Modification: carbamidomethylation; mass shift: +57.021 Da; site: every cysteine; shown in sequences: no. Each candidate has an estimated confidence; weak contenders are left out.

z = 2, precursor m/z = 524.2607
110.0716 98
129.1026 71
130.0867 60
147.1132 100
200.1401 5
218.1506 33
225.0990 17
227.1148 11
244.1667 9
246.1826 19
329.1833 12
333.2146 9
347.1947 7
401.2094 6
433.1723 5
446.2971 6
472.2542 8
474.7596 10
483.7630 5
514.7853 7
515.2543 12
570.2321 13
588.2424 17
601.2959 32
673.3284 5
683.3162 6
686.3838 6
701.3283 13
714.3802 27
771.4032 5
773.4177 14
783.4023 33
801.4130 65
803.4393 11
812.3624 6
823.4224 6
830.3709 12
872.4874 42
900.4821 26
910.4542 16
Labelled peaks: [(110.0716, "immonium H"), (129.1026, "y(1)-18"), (130.0867, "y(1)-17"), (147.1132, "y(1)"), (200.1401, "y(2)-18"), (218.1506, "y(2)"), (225.0990, "b(2)"), (329.1833, "y(3)-18"), (347.1947, "y(3)"), (515.2543, "precursor-18(2+)"), (570.2321, "b(5)-18"), (588.2424, "b(5)"), (673.3284, "a(6)"), (683.3162, "b(6)-18"), (701.3283, "b(6)"), (812.3624, "b(7)-18"), (823.4224, "y(7)"), (830.3709, "b(7)"), (910.4542, "y(8)")]
Candidate peptides:
  HSESFIEAK - 99%
Chemical formula: C46H70N12O16; Theoretical neutral mass: 1046.5033 Da; Error: +3.4 ppm; Intensity explained: 59%; Backbone bonds with an ion: 6 of 8; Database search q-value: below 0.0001; Source protein: Uncharacterized protein (A0A8R1WLM5); Residues: 61-69; Measured neutral mass: 1046.507 Da
Probably co-isolated: SRVEELSVK (2+), giving y(2) 246.1826, y(3) 333.2146, y(4) 446.2971, b(4) 472.2542, b(5) 601.2959, b(6) 714.3802, b(7) 801.4130, b(8) 900.4821

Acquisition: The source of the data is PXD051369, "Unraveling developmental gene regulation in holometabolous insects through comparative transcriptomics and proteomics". The specimen is from Bombyx mori. Conditions of this sample: material: whole animal; time: pupa, day 3 post-pupation; stage: pupa. Proteins were proteolysed with trypsin. Instrument: Orbitrap Exploris 480; fragmentation: HCD.